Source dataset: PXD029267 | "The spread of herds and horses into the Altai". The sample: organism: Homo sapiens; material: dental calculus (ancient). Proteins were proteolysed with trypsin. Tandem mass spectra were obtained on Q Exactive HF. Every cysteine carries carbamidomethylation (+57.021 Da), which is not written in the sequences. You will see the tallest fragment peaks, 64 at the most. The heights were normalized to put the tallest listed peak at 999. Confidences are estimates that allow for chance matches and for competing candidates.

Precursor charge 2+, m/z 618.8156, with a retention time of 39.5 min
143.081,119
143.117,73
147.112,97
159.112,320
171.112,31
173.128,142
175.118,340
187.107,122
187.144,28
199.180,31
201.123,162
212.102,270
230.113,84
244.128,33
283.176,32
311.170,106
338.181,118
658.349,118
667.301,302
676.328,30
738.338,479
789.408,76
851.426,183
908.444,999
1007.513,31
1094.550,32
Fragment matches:
175.118,y1
338.181,y2
667.301,y5
738.338,y6
851.426,y7
908.444,y8
1007.513,y9
230.113,b3
212.102,b3-H2O
311.170,b4-H2O
143.081,int AA
143.117,int AV-CO
171.112,int AV
Top hit: ASAVGLAAEEYR, 0.80 / AASVGLAAEEYR, 0.15
Measured neutral mass: 1235.617 Da